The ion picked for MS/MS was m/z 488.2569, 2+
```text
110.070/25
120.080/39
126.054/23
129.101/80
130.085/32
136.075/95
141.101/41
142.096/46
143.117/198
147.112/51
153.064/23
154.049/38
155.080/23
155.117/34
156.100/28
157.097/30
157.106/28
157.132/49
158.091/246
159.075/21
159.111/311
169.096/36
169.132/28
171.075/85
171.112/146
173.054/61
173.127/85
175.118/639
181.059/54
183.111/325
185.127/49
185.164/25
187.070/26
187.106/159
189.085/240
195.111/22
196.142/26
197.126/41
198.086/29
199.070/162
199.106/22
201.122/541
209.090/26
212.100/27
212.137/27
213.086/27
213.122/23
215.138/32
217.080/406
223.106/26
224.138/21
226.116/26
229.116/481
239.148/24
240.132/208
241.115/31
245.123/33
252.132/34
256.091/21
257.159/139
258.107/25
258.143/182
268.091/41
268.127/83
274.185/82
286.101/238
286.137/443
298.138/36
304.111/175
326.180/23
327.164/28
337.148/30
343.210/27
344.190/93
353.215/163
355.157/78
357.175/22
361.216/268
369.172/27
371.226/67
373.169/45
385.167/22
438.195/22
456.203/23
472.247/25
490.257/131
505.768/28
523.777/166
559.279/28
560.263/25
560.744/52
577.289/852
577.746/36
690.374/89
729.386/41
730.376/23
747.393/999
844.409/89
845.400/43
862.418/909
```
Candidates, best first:
* IDGLSESVR, very strong, 99%
Mods: none
Theoretical neutral mass: 974.5033 Da
Precursor error: -4.1 ppm
Bond coverage: 8 of 8
Observed mass: 974.499 Da
Ions assigned:
175.118  y1
274.185  y2
361.216  y3
490.257  y4
577.289  y5
690.374  y6
747.393  y7
862.418  y8
229.116  b2
286.137  b3
157.106  y1-H2O
158.091  y1-NH3
257.159  y2-NH3
344.190  y3-NH3
472.247  y4-H2O
559.279  y5-H2O
560.263  y5-NH3
729.386  y7-H2O
844.409  y8-H2O
845.400  y8-NH3
268.127  b3-H2O
201.122  a2
258.143  a3
143.117  GL-CO internal
159.111  SV-CO internal
169.096  SV-H2O internal
171.112  GL internal
173.054  DG internal
187.106  SV internal
189.085  SE-CO internal
199.070  SE-H2O internal
217.080  SE internal
286.101  SES-H2O internal
304.111  SES internal
373.169  DGLS internal

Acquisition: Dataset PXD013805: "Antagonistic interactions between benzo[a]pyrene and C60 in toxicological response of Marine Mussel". The sample is from Mytilus galloprovincialis. Sample details: material: digestive gland. Digestion was done with trypsin. Acquisition instrument: LTQ Orbitrap Velos.